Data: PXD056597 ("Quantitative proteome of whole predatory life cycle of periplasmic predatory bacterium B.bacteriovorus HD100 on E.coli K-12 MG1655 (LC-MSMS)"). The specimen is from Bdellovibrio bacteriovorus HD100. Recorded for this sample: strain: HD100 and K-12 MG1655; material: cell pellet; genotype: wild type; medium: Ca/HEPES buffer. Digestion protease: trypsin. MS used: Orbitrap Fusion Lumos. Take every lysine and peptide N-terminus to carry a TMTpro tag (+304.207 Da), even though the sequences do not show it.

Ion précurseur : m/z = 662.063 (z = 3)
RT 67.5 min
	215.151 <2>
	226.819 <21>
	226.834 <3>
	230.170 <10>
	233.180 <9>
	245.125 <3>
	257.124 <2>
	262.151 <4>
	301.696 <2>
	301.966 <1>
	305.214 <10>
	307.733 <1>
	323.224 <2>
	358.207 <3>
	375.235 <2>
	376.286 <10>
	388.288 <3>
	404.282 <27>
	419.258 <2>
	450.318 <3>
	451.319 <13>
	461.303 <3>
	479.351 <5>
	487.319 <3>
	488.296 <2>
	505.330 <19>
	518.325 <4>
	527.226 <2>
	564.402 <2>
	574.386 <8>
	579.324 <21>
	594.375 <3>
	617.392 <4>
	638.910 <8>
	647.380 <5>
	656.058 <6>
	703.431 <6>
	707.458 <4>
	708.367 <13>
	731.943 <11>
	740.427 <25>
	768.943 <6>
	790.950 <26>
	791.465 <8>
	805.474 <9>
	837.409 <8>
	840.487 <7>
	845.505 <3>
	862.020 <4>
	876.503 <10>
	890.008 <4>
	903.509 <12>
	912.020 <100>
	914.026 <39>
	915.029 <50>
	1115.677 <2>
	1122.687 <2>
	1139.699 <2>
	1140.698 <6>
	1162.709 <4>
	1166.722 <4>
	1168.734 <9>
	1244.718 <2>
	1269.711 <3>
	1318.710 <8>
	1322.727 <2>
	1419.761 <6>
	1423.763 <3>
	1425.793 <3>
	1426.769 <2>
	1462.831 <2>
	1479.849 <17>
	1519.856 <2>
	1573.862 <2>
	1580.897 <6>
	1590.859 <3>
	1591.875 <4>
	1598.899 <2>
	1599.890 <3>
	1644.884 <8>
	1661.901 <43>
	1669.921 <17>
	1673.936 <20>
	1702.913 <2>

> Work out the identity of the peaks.
- 262.151: y(2) +SR
- 375.235: y(3) +L
- 579.324: y(5) +GF
- 708.367: y(6) +E
- 837.409: y(7) +E
- 1269.711: y(8) +K
- 1479.849: y(10) +PL
- 740.427: y(10)++
- 1580.897: y(11) +T
- 790.950: y(11)++
- 404.282: b(1) +V
- 505.330: b(2) +T
- 574.386: b(5)++ +PLK
- 638.910: b(6)++ +E
- 703.431: b(7)++ +E
- 731.943: b(8)++ +G
- 805.474: b(9)++ +F
- 862.020: b(10)++ +L
- 245.125: y(2)-NH3
- 358.207: y(3)-NH3
- 1462.831: y(10)-NH3
- 487.319: b(2)-H2O
- 376.286: a(1)
- 656.058: precursor-H2O+++
- 305.214: whole tag

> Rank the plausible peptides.
VTPLKEEGFLSR
Estimated confidence: 99%
Not ruled out: none

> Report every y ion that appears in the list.
y2, y3, y5, y6, y7, y8, y10 and y11.

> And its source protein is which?
VWFA domain-containing protein (Bd0625, Q6MQ58), residues 403 to 414.

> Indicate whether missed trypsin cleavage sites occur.
Cleavage was missed after K5, for a total of 1.